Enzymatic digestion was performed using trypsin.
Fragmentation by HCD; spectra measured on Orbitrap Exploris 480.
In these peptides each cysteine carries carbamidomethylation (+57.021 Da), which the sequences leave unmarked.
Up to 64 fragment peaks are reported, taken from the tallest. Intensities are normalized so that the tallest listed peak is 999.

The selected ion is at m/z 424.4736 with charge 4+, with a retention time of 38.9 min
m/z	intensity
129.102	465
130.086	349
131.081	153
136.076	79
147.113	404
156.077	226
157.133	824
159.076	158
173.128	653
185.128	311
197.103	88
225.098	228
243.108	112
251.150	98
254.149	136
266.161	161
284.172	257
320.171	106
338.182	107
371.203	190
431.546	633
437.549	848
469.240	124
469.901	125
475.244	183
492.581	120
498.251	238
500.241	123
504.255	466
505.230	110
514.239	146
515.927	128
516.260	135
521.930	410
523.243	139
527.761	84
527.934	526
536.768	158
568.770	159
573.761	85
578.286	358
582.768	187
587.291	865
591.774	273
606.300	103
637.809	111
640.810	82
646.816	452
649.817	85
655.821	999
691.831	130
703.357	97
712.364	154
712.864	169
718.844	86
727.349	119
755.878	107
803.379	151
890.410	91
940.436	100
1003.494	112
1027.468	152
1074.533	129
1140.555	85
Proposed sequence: LASLHTSRSAYHSHK - confident
PTMs: none
Elemental formula: C73H115N25O22
Theoretical neutral mass: 1693.8649 Da
Precursor error: +0.3 ppm
Explained intensity: 63%
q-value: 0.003
Measured neutral mass: 1693.865 Da
Termini: one end was not made by the enzyme
Peak annotations: 147.113 y1, 284.172 y2, 371.203 y3, 536.768 y9^2, 587.291 y10^2, 655.821 y11^2, 437.549 y11^3, 712.364 y12^2, 475.244 y12^3, 755.878 y13^2, 504.255 y13^3, 527.934 y14^3, 185.128 b2, 129.102 y1-H2O, 130.086 y1-NH3, 266.161 y2-H2O, 527.761 y9-H2O^2, 578.286 y10-H2O^2, 646.816 y11-H2O^2, 703.357 y12-H2O^2, 254.149 b3-H2O, 157.133 a2, 131.081 AS-CO internal, 159.076 AS internal, 197.103 HS-CO internal, 225.098 HS internal, 251.150 LH internal, 320.171 SLH-H2O internal, 338.182 SLH internal, 136.076 imm. Y, 712.864 y12^2 M+1